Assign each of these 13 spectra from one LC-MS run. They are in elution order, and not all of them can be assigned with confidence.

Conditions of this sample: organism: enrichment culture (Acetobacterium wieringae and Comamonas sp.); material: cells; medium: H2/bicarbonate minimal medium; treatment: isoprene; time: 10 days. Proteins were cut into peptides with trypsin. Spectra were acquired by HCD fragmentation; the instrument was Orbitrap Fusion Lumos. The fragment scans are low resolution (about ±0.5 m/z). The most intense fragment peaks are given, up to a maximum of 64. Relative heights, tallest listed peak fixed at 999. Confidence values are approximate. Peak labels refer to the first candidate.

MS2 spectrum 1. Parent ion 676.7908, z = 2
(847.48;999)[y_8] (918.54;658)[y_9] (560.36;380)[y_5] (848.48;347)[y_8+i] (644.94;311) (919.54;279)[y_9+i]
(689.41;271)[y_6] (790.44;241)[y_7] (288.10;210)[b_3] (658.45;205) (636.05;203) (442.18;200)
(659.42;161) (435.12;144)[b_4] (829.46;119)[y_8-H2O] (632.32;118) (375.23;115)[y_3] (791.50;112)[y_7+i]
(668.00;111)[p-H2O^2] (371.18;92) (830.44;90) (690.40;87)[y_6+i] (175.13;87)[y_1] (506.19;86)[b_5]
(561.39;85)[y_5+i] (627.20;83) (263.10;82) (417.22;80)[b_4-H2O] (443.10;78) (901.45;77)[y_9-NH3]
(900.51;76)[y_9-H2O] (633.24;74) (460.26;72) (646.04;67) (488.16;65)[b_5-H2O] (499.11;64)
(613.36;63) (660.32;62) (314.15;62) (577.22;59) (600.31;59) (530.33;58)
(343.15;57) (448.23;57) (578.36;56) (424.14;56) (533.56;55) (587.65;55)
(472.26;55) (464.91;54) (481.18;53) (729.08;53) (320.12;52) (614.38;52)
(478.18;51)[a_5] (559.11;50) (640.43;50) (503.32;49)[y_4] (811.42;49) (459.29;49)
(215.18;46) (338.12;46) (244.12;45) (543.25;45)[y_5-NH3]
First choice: N[Deamidated]GDM[Oxidation]AGTEGQSLR
Confidence: 0.98
Other candidates: none in contention
Molecular formula: C51H85N17O24S
Share of listed intensity explained: 59%
Bonds covered: 9 of 12
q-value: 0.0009
Neutral mass: 1351.567 Da

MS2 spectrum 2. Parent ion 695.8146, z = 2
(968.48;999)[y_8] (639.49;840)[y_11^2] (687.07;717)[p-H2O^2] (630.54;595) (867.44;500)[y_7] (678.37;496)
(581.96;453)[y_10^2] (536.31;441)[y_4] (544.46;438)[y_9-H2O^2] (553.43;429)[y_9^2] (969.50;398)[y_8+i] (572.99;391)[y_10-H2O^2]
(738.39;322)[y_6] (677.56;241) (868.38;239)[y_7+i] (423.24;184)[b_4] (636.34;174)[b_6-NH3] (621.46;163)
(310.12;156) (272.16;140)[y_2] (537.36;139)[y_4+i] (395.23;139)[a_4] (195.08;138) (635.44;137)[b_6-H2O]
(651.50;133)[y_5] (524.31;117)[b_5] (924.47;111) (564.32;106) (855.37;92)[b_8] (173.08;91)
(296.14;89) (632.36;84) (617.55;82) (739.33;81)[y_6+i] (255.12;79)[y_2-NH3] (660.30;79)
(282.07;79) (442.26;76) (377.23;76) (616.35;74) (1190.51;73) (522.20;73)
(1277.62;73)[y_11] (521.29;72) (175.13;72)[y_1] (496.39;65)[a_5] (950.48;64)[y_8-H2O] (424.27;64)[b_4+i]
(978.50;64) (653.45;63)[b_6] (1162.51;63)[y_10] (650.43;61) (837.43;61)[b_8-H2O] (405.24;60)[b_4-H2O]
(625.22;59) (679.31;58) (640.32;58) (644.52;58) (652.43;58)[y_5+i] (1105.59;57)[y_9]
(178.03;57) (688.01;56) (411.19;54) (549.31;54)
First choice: LN[Deamidated]GHTESDYTPR
Confidence: 0.99
Other candidates: none in contention
Molecular formula: C58H87N17O23
Share of listed intensity explained: 70%
Bonds covered: 10 of 11
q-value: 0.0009
Neutral mass: 1389.615 Da

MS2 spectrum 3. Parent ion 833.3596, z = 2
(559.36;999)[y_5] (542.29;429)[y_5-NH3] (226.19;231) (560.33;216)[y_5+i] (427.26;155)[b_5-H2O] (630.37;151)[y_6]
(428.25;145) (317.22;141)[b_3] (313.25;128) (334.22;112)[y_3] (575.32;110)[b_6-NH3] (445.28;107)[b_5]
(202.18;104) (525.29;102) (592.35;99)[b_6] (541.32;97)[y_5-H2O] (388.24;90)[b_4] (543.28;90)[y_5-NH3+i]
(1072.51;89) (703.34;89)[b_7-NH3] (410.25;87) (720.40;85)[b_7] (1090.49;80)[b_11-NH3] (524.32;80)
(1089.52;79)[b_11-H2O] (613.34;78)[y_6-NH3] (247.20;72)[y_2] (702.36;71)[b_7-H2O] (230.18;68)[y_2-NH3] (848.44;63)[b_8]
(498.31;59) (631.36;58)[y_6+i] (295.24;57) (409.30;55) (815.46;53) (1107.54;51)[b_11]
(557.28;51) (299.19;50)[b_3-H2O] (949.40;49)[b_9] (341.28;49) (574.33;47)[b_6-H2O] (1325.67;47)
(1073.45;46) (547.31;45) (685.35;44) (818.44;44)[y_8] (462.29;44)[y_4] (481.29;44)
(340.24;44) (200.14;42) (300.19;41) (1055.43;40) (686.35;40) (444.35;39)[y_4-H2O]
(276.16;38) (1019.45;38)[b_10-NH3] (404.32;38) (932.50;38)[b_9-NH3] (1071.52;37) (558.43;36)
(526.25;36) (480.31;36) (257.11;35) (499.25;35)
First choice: DSNAGFQQTSAPQSNN
Confidence: 0.99
Other candidates: none in contention
Molecular formula: C66H100N22O29
Share of listed intensity explained: 66%
Bonds covered: 12 of 15
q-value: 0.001
Neutral mass: 1664.705 Da

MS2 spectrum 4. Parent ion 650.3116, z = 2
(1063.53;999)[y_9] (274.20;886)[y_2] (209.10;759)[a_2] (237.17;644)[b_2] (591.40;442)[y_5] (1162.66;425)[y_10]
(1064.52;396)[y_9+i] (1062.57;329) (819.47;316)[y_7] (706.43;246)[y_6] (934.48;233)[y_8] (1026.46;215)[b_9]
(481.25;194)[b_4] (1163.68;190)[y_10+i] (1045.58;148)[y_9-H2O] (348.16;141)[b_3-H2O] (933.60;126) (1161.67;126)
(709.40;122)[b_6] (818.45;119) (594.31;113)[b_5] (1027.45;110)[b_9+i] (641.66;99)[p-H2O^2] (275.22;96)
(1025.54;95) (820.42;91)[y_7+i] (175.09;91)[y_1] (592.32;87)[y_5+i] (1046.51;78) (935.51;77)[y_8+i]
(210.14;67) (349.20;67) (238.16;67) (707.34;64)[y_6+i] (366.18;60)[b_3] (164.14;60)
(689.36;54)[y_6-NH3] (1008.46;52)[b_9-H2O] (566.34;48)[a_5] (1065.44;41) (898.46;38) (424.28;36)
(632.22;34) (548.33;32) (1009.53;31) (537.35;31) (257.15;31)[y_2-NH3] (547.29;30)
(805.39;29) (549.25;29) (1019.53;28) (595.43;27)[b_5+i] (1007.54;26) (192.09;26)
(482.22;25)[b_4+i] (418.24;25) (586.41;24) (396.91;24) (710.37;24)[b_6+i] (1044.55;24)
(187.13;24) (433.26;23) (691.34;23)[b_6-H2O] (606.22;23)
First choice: HVEDLN[Deamidated]TTDVR
Confidence: 0.99
Other candidates: none in contention
Molecular formula: C53H86N16O22
Share of listed intensity explained: 80%
Bonds covered: 8 of 10
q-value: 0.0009
Neutral mass: 1298.609 Da

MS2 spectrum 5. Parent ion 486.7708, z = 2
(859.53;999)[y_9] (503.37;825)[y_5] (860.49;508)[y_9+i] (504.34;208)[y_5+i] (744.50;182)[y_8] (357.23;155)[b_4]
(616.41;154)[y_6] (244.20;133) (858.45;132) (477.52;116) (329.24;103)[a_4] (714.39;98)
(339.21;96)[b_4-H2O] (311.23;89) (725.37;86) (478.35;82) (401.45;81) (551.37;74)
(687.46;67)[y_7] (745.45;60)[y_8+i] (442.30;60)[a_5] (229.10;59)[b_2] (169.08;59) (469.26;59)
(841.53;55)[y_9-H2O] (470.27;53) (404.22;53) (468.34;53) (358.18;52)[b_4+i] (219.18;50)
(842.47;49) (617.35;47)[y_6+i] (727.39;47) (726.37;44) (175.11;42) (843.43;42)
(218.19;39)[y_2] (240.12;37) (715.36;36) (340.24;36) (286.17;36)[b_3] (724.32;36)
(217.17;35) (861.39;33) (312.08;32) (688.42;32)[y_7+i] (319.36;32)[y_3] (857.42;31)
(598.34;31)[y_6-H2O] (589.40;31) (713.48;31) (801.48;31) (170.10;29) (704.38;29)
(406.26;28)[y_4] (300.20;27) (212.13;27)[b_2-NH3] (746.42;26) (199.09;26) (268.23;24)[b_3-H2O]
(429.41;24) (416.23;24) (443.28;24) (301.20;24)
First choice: IN[Deamidated]GAIPSTAK
Confidence: 0.90
Other candidates: none in contention
Molecular formula: C42H73N11O15
Share of listed intensity explained: 66%
Bonds covered: 8 of 9
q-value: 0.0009
Neutral mass: 971.527 Da

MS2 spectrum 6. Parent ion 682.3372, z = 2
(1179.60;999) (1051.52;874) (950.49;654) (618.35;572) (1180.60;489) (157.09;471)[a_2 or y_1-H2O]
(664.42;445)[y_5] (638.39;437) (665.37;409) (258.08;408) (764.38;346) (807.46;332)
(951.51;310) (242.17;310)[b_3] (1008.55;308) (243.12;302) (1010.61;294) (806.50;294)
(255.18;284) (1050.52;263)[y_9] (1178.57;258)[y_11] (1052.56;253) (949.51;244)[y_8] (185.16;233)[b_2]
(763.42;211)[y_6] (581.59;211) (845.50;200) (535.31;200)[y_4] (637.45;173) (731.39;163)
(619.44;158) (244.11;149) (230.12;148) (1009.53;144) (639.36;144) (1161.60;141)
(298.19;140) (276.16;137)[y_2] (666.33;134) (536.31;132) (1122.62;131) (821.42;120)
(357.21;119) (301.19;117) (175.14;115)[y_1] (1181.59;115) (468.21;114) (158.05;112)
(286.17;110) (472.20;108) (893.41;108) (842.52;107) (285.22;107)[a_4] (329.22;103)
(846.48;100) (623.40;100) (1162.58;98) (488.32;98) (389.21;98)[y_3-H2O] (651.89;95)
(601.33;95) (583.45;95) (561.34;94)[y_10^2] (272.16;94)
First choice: AIGATGEVEQMTR selected as M+1
Confidence: 0.75
Other candidates: AIGATGEVEQ[Deamidated]MTR [0.20]
Neutral mass: 1362.660 Da (M+1 peak)

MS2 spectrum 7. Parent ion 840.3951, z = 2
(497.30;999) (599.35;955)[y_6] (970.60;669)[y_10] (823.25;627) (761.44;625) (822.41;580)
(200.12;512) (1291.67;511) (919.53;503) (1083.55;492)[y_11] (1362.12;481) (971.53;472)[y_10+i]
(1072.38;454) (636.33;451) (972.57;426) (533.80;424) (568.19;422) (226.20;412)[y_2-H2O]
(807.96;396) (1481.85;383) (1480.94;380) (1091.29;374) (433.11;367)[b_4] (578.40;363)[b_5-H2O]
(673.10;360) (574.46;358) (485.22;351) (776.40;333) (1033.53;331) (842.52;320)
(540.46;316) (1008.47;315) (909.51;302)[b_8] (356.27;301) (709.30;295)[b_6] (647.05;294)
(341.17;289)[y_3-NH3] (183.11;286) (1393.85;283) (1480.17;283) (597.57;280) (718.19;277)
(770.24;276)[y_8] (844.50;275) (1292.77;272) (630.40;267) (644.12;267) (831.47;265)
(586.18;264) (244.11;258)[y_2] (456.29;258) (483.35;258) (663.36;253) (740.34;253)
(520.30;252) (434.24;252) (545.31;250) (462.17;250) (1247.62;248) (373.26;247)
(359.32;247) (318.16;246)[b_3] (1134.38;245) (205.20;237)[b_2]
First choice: M[Oxidation]GIDYIEAGNPGSNPK selected as M+1
Confidence: 0.99
Other candidates: none in contention
Molecular formula: C71H111N19O26S
Share of listed intensity explained: 24%
Bonds covered: 8 of 15
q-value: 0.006
Neutral mass: 1678.776 Da (M+1 peak)

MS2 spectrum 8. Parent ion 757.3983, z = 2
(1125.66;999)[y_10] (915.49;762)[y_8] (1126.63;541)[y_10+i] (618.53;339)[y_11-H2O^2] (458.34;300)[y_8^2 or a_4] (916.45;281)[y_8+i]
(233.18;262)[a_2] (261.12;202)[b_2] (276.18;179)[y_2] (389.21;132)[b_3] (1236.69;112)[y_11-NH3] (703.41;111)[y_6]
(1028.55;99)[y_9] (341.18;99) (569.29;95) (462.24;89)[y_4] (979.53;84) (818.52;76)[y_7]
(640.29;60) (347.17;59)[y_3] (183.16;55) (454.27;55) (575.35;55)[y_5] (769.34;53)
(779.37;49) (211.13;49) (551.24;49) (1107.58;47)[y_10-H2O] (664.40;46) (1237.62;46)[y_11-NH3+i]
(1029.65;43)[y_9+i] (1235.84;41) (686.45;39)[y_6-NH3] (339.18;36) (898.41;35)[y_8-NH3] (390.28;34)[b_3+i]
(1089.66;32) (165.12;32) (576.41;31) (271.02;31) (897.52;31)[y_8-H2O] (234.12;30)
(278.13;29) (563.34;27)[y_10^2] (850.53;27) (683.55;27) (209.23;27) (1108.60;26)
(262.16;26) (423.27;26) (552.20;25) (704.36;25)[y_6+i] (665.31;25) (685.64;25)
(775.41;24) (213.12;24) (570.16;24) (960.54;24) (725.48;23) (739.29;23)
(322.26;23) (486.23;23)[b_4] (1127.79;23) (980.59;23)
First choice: IFQPLPDQIDAEK
Confidence: 0.99
Other candidates: none in contention
Molecular formula: C69H108N16O22
Share of listed intensity explained: 78%
Bonds covered: 10 of 12
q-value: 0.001
Neutral mass: 1512.782 Da

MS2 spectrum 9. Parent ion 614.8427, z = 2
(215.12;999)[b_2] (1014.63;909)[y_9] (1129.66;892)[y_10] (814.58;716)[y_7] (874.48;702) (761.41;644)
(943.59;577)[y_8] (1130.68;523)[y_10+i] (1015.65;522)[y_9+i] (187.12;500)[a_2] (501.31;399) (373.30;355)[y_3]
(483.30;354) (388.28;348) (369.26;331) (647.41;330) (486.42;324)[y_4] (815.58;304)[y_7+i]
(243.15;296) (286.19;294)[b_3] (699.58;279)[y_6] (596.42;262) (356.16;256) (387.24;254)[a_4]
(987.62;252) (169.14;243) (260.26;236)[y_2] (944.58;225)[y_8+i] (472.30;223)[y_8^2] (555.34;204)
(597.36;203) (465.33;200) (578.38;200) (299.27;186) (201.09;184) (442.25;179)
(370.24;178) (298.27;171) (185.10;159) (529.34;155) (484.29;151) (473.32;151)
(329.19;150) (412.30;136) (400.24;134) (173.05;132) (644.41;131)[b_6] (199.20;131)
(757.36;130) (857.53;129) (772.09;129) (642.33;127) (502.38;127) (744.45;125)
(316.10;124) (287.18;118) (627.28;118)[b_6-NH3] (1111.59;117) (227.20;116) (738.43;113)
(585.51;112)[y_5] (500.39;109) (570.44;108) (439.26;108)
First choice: VDAEN[Deamidated]NVLLIK
Confidence: 0.55
Other candidates: VDAENN[Deamidated]VLLIK [0.40]
Neutral mass: 1227.671 Da

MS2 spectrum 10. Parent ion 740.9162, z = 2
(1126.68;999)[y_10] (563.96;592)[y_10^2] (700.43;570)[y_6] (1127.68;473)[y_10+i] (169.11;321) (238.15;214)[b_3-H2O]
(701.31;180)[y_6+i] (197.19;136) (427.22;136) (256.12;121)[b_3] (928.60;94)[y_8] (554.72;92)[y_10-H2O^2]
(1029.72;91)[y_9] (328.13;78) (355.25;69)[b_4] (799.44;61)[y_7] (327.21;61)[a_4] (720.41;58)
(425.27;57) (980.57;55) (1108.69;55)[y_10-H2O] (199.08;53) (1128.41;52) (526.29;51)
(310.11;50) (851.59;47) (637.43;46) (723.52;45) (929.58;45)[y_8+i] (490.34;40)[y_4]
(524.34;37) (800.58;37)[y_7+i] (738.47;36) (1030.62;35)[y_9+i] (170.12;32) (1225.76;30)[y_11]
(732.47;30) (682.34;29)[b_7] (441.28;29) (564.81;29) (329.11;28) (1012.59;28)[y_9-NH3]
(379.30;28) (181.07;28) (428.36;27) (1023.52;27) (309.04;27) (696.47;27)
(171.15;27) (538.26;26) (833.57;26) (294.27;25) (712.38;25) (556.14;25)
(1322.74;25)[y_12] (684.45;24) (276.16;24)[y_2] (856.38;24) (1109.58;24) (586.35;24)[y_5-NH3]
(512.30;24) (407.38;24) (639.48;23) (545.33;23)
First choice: GTPVPTEVPLTIEK
Confidence: 0.99
Other candidates: none in contention
Molecular formula: C67H113N15O22
Share of listed intensity explained: 68%
Bonds covered: 9 of 13
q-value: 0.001
Neutral mass: 1479.818 Da

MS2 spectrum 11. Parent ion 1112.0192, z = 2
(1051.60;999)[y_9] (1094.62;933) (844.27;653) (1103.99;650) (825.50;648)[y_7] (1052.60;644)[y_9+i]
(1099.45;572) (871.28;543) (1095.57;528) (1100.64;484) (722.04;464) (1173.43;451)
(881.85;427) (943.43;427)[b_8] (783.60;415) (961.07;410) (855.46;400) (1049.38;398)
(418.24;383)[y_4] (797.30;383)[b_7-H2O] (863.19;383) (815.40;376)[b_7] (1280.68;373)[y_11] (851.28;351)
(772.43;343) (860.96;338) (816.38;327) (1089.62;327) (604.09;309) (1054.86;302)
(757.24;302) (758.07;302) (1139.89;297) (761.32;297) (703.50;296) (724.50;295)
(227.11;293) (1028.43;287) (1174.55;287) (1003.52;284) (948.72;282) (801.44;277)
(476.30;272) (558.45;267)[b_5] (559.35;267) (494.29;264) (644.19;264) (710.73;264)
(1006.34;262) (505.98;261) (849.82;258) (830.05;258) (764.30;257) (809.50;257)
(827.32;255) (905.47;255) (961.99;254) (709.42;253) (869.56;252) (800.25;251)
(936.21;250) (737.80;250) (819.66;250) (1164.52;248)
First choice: PPSFEEQQTQPEMFETGIK
Confidence: 0.65
Other candidates: none in contention
Neutral mass: 2222.024 Da

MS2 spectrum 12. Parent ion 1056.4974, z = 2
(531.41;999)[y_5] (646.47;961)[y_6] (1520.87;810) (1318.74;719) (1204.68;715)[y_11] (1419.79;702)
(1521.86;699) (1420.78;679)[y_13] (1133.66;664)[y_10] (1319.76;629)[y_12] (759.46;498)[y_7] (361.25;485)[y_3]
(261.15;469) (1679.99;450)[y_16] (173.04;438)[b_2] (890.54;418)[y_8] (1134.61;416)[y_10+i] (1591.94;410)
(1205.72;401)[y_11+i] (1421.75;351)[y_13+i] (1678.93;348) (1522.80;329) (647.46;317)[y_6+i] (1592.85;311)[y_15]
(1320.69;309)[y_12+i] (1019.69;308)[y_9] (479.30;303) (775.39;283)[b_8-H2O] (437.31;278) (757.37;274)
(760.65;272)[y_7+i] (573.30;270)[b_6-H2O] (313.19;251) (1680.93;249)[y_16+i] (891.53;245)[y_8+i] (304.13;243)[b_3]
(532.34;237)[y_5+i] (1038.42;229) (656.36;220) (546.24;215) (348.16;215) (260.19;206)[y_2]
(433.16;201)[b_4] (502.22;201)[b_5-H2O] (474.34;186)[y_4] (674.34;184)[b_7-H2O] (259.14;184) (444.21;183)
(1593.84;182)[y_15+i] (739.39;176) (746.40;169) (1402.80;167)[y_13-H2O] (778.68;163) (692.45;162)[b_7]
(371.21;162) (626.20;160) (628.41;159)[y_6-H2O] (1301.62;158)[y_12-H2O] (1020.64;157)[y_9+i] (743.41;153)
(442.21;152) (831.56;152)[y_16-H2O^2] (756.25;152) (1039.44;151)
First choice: TAMESATTN[Deamidated]ANEMIDGLTLK
Confidence: 0.60
Other candidates: TAMESATTNAN[Deamidated]EMIDGLTLK [0.25]; TAMESATTNANEMIDGLTLK selected as M+1 [0.05]
Neutral mass: 2110.980 Da

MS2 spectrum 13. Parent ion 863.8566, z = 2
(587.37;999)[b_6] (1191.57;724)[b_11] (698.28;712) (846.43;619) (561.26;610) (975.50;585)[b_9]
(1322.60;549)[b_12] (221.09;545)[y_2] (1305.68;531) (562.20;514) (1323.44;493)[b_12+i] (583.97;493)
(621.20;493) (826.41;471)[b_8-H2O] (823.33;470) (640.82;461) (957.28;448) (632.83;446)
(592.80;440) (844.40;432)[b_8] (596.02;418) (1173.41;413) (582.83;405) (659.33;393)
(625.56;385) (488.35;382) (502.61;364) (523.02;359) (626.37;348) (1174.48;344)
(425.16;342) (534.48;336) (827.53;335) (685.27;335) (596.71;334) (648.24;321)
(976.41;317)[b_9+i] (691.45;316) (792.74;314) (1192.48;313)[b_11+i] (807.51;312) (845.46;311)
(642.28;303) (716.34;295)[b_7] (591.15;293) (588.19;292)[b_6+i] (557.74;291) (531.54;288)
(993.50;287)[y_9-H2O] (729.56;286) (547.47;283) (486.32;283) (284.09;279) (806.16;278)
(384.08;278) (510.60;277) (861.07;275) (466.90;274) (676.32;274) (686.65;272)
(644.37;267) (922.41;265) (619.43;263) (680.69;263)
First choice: EAQSGNEQMSEMLAAM
Confidence: 0.90
Other candidates: none in contention
Molecular formula: C67H111N19O28S3
Share of listed intensity explained: 25%
Bonds covered: 7 of 15
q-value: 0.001
Neutral mass: 1725.699 Da